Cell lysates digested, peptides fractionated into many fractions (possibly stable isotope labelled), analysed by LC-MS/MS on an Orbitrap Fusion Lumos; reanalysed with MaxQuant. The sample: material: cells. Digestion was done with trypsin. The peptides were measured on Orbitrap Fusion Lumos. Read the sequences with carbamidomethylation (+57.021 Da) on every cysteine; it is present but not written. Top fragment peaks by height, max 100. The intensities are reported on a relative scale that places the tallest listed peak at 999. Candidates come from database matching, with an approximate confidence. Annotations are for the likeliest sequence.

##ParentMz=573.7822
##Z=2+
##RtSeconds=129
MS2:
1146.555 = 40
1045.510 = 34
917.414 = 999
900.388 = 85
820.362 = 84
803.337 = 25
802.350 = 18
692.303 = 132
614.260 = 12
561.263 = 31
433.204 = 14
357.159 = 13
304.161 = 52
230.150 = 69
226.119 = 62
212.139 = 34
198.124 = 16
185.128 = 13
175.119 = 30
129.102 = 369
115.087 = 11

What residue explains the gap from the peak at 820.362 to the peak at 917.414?
gap=97.052; residue=proline (P); residue mass=97.053

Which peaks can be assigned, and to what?
y1 175.12, y2 304.16, y3 433.20, y4 561.26, y5 692.30, y6 820.36, y7 917.41, y8 1045.51, b2 230.15, y6-H2O 802.35, y6-NH3 803.34, y7-NH3 900.39, b2-H2O 212.14, p 1146.56, int. PQ-CO 198.12, int. PQ 226.12, int. PQM 357.16, int. PQMQE 614.26

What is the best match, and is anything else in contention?
TKPQMQEER
Match probability: 0.99
Close rivals: -